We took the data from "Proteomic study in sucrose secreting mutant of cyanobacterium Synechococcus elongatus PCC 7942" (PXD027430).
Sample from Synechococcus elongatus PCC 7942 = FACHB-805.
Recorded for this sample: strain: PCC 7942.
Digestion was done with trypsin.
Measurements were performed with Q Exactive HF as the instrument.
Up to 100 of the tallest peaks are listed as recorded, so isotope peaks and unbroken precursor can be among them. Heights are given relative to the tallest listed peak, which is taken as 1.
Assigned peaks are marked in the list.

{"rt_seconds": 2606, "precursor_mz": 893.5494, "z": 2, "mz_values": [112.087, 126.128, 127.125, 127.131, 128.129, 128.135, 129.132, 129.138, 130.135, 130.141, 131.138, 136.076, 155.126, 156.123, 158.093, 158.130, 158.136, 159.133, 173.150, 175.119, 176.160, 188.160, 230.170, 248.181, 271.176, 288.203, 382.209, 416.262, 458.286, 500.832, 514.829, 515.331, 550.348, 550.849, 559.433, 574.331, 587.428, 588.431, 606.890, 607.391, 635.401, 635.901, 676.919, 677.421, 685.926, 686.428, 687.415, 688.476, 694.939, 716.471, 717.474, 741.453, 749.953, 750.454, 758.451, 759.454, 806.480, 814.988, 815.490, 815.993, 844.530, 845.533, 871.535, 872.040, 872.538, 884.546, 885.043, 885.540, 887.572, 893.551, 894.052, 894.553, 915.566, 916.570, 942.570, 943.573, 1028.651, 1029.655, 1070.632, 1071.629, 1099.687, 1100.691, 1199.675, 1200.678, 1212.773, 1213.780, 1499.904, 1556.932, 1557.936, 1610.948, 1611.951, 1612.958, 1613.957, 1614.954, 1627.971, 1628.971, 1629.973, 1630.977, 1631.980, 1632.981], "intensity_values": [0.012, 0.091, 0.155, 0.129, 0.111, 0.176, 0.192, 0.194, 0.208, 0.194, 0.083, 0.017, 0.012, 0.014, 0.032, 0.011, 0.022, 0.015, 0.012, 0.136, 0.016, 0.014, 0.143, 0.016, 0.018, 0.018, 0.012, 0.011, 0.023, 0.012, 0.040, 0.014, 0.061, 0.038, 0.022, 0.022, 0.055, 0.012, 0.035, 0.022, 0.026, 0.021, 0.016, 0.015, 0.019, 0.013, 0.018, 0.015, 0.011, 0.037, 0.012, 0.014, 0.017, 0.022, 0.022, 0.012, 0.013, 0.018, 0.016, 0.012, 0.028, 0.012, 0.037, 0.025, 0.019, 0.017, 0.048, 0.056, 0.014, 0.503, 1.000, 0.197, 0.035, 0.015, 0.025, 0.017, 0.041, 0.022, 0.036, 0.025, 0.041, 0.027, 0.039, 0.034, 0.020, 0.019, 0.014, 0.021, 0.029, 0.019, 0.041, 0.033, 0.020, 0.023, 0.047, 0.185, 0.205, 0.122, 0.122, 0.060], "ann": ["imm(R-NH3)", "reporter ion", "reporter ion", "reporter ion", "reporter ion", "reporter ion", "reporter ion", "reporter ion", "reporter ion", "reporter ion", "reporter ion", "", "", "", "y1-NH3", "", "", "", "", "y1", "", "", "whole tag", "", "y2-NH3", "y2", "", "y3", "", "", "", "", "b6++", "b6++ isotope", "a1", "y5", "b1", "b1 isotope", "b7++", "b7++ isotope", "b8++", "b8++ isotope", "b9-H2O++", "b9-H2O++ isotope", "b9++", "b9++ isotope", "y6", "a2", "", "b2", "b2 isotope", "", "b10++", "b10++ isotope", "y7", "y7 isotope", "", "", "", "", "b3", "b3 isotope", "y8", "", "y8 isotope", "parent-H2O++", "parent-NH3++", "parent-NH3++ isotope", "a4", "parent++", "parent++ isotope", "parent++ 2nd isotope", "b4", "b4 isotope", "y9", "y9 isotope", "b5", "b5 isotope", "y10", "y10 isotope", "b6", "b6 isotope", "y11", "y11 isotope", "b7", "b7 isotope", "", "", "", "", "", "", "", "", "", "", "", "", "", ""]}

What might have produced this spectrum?
* [TMT6plex]-K[TMT6plex]EQALALGTQLR (near certain)

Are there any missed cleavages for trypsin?
1 left uncut: after K1.

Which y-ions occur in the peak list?
y1, y2, y3, y5, y6, y7, y8, y9, y10 and y11.